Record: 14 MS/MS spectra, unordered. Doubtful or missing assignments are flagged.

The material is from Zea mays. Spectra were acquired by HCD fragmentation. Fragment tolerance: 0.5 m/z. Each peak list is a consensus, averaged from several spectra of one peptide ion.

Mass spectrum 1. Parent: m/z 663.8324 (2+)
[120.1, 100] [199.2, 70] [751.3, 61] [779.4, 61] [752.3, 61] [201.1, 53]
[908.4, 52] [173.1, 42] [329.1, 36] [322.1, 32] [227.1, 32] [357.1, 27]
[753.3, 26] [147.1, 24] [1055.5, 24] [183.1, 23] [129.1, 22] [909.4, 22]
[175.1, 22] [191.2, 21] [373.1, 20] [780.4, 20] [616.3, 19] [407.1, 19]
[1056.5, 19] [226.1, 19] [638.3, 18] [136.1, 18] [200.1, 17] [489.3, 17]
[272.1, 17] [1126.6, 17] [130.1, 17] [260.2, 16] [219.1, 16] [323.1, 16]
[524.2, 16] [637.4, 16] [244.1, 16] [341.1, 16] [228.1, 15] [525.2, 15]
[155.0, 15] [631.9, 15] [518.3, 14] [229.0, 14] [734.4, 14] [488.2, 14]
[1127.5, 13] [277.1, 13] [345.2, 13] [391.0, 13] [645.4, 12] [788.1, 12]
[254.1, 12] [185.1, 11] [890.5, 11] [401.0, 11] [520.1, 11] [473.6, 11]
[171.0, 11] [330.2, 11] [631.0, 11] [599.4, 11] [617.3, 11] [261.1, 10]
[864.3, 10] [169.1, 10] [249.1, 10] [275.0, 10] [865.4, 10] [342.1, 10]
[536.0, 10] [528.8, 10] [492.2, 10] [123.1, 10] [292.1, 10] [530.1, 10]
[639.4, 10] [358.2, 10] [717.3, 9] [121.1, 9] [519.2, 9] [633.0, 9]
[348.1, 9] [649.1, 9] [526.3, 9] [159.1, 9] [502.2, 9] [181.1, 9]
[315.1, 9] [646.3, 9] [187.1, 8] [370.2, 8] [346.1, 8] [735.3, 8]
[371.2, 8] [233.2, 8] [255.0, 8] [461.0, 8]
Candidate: EAAFEYQDLIK
Assignment confidence: confident, 99%
Fragment ions:
147.1	y1
260.2	y2
488.2	y4
616.3	y5
779.4	y6
908.4	y7
1055.5	y8
1126.6	y9
201.1	b2
272.1	b3
890.5	y7-H2O
183.1	b2-H2O
254.1	b3-H2O
173.1	a2
244.1	a3
120.1	imm(F)
136.1	imm(Y)
780.4	y6 isotope
909.4	y7 isotope
1056.5	y8 isotope
1127.5	y9 isotope

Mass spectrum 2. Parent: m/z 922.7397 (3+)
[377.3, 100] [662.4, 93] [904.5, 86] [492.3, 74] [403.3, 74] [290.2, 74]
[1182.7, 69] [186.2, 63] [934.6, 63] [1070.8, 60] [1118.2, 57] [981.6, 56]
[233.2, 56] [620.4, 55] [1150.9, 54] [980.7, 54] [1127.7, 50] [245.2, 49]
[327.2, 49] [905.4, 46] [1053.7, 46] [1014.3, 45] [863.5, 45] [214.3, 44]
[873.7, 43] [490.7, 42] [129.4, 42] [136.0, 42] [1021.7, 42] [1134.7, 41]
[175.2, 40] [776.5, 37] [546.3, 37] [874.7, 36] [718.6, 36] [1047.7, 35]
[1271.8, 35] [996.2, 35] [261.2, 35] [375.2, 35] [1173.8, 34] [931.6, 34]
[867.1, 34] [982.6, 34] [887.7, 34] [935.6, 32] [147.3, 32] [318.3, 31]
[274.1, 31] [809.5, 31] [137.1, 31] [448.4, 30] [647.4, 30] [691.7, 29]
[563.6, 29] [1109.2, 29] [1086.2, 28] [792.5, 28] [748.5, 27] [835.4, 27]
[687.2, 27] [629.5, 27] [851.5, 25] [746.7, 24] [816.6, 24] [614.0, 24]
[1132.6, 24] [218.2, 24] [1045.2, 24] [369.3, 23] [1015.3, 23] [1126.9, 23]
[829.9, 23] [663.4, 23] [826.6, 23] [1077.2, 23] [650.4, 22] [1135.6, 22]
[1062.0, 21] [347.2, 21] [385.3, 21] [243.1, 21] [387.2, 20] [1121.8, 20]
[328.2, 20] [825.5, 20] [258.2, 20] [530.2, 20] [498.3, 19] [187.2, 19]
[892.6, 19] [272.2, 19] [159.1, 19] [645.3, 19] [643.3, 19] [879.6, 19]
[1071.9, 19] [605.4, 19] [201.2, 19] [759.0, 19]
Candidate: AAFLEEDEEM[Oxidation]ENAHSIAATAGDTEAK
Assignment confidence: confident, 99%
Fragment ions:
147.3	y1
218.2	y2
347.2	y3
448.4	y4
620.4	y6
792.5	y8
863.5	y9
934.6	y10
1047.7	y11
1134.7	y12
1271.8	y13
867.1	y17^2
931.6	y18^2
996.2	y19^2
1053.7	y20^2
1118.2	y21^2
1182.7	y22^2
826.6	y23^3
290.2	b3
403.3	b4
776.5	b7
748.5	b13^2
201.2	y2-NH3
272.2	b3-H2O
385.3	b4-H2O
643.3	b6-H2O
851.5	b15-H2O^2
935.6	y10 isotope
1135.6	y12 isotope

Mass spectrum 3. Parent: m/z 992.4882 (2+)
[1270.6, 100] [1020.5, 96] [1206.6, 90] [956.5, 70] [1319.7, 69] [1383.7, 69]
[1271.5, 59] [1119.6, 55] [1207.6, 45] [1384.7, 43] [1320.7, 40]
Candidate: AEDSVVLSYGTELIGM[Oxidation]QR
Assignment confidence: possible, 60%
Competing matches: another sequence or form (possible, 40%)
Fragment ions:
1020.5	y9
1270.6	y11
1383.7	y12
1271.5	y11 isotope
1384.7	y12 isotope

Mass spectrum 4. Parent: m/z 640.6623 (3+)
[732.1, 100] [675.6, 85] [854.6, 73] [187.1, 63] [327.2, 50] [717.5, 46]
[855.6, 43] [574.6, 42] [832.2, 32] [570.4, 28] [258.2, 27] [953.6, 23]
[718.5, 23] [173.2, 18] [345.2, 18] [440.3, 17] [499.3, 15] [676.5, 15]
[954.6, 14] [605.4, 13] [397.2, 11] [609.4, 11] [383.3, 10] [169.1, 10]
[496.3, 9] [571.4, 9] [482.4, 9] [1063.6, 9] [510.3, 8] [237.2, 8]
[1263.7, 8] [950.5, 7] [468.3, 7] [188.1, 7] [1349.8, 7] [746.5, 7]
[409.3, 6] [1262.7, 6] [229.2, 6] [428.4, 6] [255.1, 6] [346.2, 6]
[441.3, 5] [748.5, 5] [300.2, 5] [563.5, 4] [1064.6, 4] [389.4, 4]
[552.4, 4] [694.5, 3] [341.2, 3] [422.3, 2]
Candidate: DAASILSN[Deamidated]GHVHFAVPAGR
Assignment confidence: confident, 99%
Fragment ions:
499.3	y5
570.4	y6
717.5	y7
854.6	y8
953.6	y9
574.6	y11^2
1262.7	y12
1349.8	y13
675.6	y13^2
732.1	y14^2
832.2	y16^2
187.1	b2
258.2	b3
345.2	b4
173.2	b4^2
552.4	y6-H2O
468.3	y9-H2O^2
169.1	b2-H2O
327.2	b4-H2O
440.3	b5-H2O
950.5	b10-NH3
383.3	y4-NH3 or y11^3
482.4	y5-NH3 or y14-H2O^3
441.3	b5-H2O isotope
718.5	y7 isotope
855.6	y8 isotope
954.6	y9 isotope

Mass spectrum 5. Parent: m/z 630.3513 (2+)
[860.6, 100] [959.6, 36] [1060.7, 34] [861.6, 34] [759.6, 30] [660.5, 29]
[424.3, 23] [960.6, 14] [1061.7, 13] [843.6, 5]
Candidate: AGATVTVEEVRK
Assignment confidence: probable, 90%
Species: Zea mays
Fragment ions:
660.5	y5
759.6	y6
860.6	y7
959.6	y8
1060.7	y9
843.6	y7-NH3
861.6	y7 isotope
960.6	y8 isotope
1061.7	y9 isotope

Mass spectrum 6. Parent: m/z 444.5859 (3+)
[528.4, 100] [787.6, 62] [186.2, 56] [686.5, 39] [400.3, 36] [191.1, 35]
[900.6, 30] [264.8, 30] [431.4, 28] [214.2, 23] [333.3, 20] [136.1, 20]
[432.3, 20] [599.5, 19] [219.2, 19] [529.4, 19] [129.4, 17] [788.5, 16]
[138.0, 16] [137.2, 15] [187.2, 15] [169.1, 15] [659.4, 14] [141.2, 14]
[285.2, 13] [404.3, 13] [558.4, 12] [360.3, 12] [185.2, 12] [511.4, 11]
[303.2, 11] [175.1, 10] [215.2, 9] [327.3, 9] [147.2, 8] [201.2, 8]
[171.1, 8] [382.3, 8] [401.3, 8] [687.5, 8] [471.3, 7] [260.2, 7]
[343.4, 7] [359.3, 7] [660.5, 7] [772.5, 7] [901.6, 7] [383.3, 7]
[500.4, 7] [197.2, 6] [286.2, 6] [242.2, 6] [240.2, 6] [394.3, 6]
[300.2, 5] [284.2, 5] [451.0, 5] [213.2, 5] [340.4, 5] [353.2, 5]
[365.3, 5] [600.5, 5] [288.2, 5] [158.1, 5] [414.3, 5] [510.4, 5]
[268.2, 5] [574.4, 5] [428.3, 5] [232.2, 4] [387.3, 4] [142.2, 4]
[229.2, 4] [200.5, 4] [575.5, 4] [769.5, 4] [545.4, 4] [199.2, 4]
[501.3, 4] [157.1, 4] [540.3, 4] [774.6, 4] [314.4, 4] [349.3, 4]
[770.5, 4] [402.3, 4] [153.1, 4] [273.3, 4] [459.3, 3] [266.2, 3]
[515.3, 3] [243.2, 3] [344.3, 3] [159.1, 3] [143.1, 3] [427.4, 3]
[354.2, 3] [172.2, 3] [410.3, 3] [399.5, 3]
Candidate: FANVITSAPAGRK
Assignment confidence: confident, 99%
Fragment ions:
147.2	y1
303.2	y2
360.3	y3
431.4	y4
528.4	y5
264.8	y5^2
599.5	y6
300.2	y6^2
686.5	y7
787.6	y8
900.6	y9
500.4	y10^2
219.2	b2
333.3	b3
545.4	b5
285.2	y2-H2O
510.4	y5-H2O
511.4	y5-NH3
201.2	b2-H2O
191.1	a2
404.3	a4
529.4	y5 isotope
600.5	y6 isotope
687.5	y7 isotope
788.5	y8 isotope

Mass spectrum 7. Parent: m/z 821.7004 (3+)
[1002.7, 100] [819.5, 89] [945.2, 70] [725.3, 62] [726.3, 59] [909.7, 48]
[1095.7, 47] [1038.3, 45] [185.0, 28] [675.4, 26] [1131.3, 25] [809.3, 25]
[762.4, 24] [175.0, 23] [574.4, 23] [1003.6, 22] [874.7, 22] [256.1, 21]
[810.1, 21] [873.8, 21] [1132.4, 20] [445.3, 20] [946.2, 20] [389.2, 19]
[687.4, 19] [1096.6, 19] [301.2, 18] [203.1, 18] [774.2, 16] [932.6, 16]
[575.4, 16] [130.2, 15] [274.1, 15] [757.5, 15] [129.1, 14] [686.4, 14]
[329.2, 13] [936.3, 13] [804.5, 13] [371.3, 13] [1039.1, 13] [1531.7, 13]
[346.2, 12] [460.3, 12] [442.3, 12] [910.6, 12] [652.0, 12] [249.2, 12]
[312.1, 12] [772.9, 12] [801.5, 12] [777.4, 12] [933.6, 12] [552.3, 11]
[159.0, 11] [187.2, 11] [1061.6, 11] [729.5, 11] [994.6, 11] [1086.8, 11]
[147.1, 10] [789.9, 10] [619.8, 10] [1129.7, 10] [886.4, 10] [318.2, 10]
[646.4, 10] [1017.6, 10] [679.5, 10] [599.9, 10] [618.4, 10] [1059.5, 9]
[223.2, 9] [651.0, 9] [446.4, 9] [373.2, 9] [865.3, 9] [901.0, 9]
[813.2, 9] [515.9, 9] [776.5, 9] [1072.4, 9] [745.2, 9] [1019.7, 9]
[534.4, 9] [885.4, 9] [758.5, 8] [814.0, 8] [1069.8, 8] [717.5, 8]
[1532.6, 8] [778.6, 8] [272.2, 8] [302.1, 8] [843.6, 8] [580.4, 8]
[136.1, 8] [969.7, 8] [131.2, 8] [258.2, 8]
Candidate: DSADADAAEERAEAEIGSTEVNGR
Assignment confidence: confident, 99%
Fragment ions:
346.2	y3
445.3	y4
574.4	y5
675.4	y6
762.4	y7
819.5	y8
932.6	y9
1061.6	y10
745.2	y14^2
909.7	y17^2
945.2	y18^2
1002.7	y19^2
1038.3	y20^2
1095.7	y21^2
1131.3	y22^2
203.1	b2
274.1	b3
389.2	b4
460.3	b5
646.4	b7
717.5	b8
1531.7	b15
1059.5	b21^2
185.0	b2-H2O
256.1	b3-H2O
442.3	b5-H2O
175.0	y1 or a2
933.6	y9 isotope
1532.6	b15 isotope

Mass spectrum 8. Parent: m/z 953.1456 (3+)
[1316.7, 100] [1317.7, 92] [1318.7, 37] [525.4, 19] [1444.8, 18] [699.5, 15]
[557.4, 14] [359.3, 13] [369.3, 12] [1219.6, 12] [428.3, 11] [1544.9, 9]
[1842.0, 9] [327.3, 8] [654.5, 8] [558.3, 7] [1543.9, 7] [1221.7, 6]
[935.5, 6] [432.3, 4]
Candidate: EANLSASAIC[Carbamidomethyl]PSLVKPPEYMPENLAR
Assignment confidence: probable, 90%
Fragment ions:
359.3	y3
699.5	y6
1219.6	y10
1316.7	y11
1444.8	y12
1543.9	y13
428.3	b4
1317.7	y11 isotope

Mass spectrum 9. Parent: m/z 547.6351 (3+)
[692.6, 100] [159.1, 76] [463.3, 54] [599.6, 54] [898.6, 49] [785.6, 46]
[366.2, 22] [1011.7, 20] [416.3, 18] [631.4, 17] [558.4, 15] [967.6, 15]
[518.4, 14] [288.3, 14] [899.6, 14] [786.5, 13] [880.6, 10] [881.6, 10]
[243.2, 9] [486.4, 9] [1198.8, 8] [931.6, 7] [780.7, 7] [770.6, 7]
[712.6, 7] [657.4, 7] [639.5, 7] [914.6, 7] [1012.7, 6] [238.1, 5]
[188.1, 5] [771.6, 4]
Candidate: AWWDALLARPSVQK
Assignment confidence: confident, 99%
Fragment ions:
188.1	y3^2
558.4	y5
898.6	y8
1011.7	y9
599.6	y11^2
692.6	y12^2
880.6	y8-H2O
416.3	a3
518.4	y13-H2O^3 or y13-NH3^3
785.6	y7 or y13^2
159.1	imm(W)
899.6	y8 isotope
1012.7	y9 isotope

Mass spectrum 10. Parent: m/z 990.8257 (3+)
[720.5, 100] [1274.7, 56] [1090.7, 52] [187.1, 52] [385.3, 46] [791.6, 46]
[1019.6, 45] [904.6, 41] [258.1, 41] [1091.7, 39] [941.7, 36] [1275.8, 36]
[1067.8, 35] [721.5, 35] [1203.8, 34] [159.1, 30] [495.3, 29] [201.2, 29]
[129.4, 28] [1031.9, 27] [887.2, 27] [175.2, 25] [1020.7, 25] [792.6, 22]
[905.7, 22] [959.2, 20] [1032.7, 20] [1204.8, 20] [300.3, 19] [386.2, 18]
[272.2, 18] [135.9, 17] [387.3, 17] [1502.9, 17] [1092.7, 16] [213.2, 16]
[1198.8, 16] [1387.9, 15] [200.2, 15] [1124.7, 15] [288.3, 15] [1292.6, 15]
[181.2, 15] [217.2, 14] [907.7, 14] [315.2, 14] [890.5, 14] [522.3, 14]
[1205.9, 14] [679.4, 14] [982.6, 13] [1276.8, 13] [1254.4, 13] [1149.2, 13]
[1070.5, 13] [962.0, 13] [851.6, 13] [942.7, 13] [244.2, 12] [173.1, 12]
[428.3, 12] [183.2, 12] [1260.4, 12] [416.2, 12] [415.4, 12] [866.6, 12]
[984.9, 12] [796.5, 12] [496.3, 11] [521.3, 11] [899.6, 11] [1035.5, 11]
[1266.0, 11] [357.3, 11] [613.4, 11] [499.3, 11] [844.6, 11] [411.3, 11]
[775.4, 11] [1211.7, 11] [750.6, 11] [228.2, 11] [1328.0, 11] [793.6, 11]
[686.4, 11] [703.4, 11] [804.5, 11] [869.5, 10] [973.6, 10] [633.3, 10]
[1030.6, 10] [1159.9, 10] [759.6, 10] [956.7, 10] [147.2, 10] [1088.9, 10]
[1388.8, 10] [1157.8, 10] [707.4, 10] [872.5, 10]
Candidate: DAAESTM[Oxidation]NAYKAAQDIALADLAPTHPIR
Assignment confidence: confident, 99%
Fragment ions:
175.2	y1
288.3	y2
385.3	y3
522.3	y4
720.5	y6
791.6	y7
904.6	y8
1019.6	y9
1090.7	y10
1203.8	y11
1274.7	y12
1387.9	y13
1502.9	y14
851.6	y16^2
887.2	y17^2
1067.8	y20^2
1198.8	y22^2
187.1	b2
258.1	b3
1070.5	b10
703.4	y6-NH3
159.1	a2
721.5	y6 isotope
905.7	y8 isotope
1020.7	y9 isotope
1091.7	y10 isotope
1204.8	y11 isotope
1275.8	y12 isotope
1388.8	y13 isotope

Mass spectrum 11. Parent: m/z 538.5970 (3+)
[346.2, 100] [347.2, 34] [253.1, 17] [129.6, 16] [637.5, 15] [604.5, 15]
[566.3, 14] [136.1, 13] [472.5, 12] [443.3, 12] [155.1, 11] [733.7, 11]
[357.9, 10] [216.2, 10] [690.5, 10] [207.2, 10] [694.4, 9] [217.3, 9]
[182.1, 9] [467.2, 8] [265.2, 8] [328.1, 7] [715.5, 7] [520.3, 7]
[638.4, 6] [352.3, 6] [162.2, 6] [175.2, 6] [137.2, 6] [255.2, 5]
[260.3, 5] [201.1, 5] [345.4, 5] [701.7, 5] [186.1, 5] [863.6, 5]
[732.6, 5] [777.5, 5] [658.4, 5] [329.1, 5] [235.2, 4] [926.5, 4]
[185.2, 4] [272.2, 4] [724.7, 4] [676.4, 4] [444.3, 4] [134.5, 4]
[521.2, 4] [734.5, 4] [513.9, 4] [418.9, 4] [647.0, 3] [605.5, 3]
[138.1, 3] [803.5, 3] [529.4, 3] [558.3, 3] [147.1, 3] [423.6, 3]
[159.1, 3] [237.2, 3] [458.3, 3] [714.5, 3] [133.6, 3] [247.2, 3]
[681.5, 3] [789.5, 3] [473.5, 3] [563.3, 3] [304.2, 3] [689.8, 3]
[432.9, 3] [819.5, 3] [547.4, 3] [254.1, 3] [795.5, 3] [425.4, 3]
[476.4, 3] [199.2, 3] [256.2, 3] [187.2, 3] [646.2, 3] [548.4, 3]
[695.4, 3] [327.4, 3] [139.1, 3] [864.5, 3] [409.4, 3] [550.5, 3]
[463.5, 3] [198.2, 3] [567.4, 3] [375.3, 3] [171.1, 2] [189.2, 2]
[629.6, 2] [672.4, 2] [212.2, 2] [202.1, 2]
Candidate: DHVDVAGTSQGAESKL
Assignment confidence: confident, 99%
Fragment ions:
260.3	y2
476.4	y4
547.4	y5
604.5	y6
819.5	y8
253.1	b2
352.3	b3
467.2	b4
566.3	b5
694.4	b7
795.5	b8
458.3	y4-H2O
235.2	b2-H2O
676.4	b7-H2O
567.4	b5 isotope
605.5	y6 isotope
695.4	b7 isotope

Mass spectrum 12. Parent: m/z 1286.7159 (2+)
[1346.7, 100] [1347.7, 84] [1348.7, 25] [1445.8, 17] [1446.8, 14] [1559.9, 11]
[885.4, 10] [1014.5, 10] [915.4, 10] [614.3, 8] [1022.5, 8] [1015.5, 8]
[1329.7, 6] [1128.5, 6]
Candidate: AVLGSSVWDVLVPGVAHGALIQVER
Assignment confidence: probable, 90%
Fragment ions:
885.4	y8
1022.5	y9
1346.7	y13
1445.8	y14
614.3	b7
915.4	b9
1014.5	b10
1329.7	y13-NH3
1015.5	b10 isotope
1347.7	y13 isotope
1446.8	y14 isotope

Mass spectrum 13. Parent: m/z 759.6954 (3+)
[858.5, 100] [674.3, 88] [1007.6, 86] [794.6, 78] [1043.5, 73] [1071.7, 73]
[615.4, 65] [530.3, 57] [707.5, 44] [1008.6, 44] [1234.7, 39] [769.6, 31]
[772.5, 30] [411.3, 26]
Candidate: DHNYSGLQQYGGVSGVAHM[Oxidation]LK
Assignment confidence: probable, 90%
Fragment ions:
615.4	y5
858.5	y8
1071.7	y11
1234.7	y12
530.3	b4
674.3	b6
1043.5	b9

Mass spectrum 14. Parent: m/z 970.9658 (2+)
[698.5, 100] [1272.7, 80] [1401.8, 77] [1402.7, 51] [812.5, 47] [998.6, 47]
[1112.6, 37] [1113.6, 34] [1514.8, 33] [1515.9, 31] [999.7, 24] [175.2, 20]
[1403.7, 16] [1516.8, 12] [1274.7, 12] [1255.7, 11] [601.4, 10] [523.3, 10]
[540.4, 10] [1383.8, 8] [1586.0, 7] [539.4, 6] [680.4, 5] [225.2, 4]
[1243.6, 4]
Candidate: AINGALEC[Carbamidomethyl]NGENPAAVNAR
Assignment confidence: confident, 99%
Fragment ions:
175.2	y1
601.4	y6
698.5	y7
812.5	y8
998.6	y10
1112.6	y11
1272.7	y12
1401.8	y13
1514.8	y14
1586.0	y15
540.4	b6
1243.6	b12
680.4	y7-H2O
1255.7	y12-NH3
523.3	b6-NH3
1383.8	a14 or y13-H2O
999.7	y10 isotope
1402.7	y13 isotope
1515.9	y14 isotope